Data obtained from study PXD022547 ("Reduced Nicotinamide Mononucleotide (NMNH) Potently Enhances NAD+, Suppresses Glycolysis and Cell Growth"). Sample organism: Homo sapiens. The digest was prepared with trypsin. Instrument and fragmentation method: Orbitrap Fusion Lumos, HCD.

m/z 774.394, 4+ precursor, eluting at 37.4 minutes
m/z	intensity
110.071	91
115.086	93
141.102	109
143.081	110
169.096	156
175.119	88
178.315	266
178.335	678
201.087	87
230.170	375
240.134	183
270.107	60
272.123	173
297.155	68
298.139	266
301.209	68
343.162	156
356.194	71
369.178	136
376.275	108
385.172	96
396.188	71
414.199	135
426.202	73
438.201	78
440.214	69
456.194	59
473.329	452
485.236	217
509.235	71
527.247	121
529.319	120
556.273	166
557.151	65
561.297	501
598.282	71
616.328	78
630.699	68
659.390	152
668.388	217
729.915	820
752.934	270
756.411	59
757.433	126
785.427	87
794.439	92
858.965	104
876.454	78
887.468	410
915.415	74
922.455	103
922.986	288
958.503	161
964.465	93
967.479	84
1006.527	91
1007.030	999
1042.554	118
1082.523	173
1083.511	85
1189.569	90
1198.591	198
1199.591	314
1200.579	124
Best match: AAEAAAAPAESAAPAAGEEPSK[+229.1629]EEGEPK[+229.1629] [0.99]
Calculated monoisotopic mass: 3093.5508 Da
Intensity explained: 60%
Cleavages seen: 17 of 27
Taxon: Homo sapiens
Observed mass: 3093.547 Da
Order not shown by the fragments: P8-A12, P20-E24, G25-E26
Annotated peaks:
376.275  y1+
473.329  y2+
659.390  y4+
729.915  y9++
794.439  y10++
858.965  y11++
887.468  y12++
922.986  y13++
958.503  y14++
1007.030  y15++
1042.554  y16++
143.081  b2+
272.123  b3+
343.162  b4+
414.199  b5+
485.236  b6+
556.273  b7+
1082.523  b13+
785.427  y10-H2O++
396.188  b5-H2O+
115.086  a2+
141.102  internal-AP-CO
169.096  internal-AP
201.087  internal-AE
240.134  internal-AAP
297.155  internal-PAAG
298.139  internal-PAE
369.178  internal-APAE
385.172  internal-PAES
426.202  internal-PAAGE
527.247  internal-PAESAA
230.170  tag ion